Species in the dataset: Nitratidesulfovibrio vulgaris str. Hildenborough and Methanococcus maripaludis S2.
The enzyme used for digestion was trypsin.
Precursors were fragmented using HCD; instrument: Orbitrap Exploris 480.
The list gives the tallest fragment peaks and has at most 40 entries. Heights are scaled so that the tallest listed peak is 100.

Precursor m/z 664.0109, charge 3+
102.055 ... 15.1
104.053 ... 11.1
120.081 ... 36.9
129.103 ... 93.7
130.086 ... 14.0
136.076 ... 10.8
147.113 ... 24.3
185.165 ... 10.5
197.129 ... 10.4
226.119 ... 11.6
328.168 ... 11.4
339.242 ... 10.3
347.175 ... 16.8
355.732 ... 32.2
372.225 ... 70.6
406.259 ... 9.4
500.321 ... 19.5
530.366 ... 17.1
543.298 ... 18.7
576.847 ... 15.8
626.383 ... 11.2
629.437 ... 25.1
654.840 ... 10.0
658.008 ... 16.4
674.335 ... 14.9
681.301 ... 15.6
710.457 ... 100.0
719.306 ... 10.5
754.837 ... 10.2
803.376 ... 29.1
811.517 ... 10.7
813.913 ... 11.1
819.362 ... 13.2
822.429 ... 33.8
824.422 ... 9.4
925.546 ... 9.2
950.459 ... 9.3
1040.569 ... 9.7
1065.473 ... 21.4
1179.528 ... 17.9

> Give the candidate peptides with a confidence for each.
KSMPVMEFDNTPIKPQK [near certain, 99%]

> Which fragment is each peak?
102.055 [immonium E] | 104.053 [immonium M] | 120.081 [immonium F] | 129.103 [y1-H2O] | 130.086 [y1-NH3] | 147.113 [y1] | 197.129 [int PV] | 226.119 [int PQ] | 328.168 [int MPV] | 339.242 [int PIK] | 347.175 [b3] | 355.732 [y6++] | 372.225 [y3] | 406.259 [y7++] | 500.321 [y4] | 543.298 [b5] | 658.008 [precursor-H2O+++] | 674.335 [b6] | 710.457 [y6] | 719.306 [int PVMEFD] | 803.376 [b7] | 811.517 [y7] | 813.913 [y14-NH3++] | 822.429 [y14++] | 925.546 [y8] | 950.459 [b8] | 1040.569 [y9] | 1065.473 [b9] | 1179.528 [b10]

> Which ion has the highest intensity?
You are looking at y6 at m/z 710.457, which corresponds to the last 6 residues (PIKPQK), charge 1+.

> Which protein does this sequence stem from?
Acetolactate synthase (ilvB, Q6LZH8, Methanococcus maripaludis), residues 353 to 369.

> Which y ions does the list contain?
y1, y3, y4, y6, y7, y8, y9 and y14.

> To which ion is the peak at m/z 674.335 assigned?
That's b6 at m/z 674.335, in other words the first 6 residues (KSMPVM), charge 1+.